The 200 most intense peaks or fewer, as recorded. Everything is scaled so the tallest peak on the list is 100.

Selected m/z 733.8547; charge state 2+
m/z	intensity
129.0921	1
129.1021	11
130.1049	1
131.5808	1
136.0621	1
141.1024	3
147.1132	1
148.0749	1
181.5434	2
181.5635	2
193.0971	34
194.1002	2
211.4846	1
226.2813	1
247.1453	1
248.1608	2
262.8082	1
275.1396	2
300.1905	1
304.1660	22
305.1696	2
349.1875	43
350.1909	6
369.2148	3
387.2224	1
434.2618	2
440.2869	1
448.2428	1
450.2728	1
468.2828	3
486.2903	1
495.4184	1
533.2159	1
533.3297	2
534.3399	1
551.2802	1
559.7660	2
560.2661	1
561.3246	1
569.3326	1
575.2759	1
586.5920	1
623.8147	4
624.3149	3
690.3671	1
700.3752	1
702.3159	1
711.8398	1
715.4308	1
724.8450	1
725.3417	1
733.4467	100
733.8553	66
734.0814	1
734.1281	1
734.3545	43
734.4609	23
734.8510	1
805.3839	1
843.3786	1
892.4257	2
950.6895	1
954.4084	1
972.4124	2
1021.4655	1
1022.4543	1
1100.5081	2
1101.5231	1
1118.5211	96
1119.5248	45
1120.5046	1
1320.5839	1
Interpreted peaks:
147.1132 y1
448.2428 y4
561.3246 y5
690.3671 y6
892.4257 y8
1021.4655 y9
1118.5211 y10
559.7660 y10 2+
623.8147 y11 2+
349.1875 b2
575.2759 b4
1120.5046 b9
1320.5839 b11
129.1021 y1-H2O
1100.5081 y10-H2O
193.0971 a1
724.8450 p-H2O 2+
725.3417 p-NH3 2+
733.8553 p 2+
130.1049 y1-H2O M+1
194.1002 a1 M+1
350.1909 b2 M+1
560.2661 y10 2+ M+1
624.3149 y11 2+ M+1
734.3545 p 2+ M+1
734.8510 p 2+ M+2
1119.5248 y10 M+1
Candidate peptides:
1. [Carbamidomethyl]-YKPESDELTAEK 0.80

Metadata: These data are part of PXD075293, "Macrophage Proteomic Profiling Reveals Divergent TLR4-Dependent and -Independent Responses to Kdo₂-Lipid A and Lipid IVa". Species of origin: Mus musculus. Recorded for this sample: strain: immortalized bone-marrow-derived macrophages (iBMDM); material: cells; genotype: wild type; treatment: Pam3CSK4 priming then transfected Kdo2-lipid A (double stimulation); time: 6 h priming then 24 h transfection. Protease used: trypsin. Precursors were fragmented using HCD; instrument: LTQ Orbitrap Elite.